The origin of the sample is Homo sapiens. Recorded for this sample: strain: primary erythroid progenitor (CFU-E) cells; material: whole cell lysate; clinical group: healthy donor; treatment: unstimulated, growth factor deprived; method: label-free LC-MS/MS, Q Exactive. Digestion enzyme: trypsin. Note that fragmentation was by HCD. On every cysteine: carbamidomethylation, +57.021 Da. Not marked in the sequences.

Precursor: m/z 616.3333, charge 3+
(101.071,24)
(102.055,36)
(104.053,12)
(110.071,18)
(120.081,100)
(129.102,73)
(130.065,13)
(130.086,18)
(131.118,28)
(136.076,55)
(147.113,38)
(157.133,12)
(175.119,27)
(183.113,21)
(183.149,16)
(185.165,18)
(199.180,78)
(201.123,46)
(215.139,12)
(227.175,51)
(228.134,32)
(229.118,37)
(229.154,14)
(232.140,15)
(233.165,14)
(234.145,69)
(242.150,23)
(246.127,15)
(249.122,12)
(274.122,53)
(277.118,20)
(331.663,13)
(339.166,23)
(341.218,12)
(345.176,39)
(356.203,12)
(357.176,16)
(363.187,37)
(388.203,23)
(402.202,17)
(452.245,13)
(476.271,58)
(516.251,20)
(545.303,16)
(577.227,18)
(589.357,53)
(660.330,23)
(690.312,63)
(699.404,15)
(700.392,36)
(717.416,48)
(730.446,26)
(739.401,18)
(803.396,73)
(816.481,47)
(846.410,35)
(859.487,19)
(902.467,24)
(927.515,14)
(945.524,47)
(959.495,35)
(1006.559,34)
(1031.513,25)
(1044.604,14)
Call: M[Oxidation]DDKALLVEVQLLESK
Certainty: 0.99
Elemental formula: C80H139N19O28S
Calculated monoisotopic mass: 1845.9758 Da
Share of listed intensity explained: 48%
From protein: 26S proteasome non-ATPase regulatory subunit 11 (PSMD11, O00231)
Residues: 160-175
Organism: Homo sapiens
Precursor neutral mass: 1845.978 Da
What each peak is: 147.113 y1 +K | 234.145 y2 +S | 363.187 y3 +E | 476.271 y4 +L | 589.357 y5 +L | 717.416 y6 +Q | 816.481 y7 +V | 945.524 y8 +E | 577.227 b5 | 690.312 b6 +L | 803.396 b7 +L | 402.202 b7(2+) | 902.467 b8 +V | 1031.513 b9 +E | 129.102 y1-H2O | 130.086 y1-NH3 | 345.176 y3-H2O | 699.404 y6-H2O | 700.392 y6-NH3 | 927.515 y8-H2O | 739.401 b7-CH4SO | 339.166 int EVQ-H2O | 341.218 int VQL | 357.176 int EVQ | 101.071 Imm-Q | 102.055 Imm-E | 104.053 Imm-M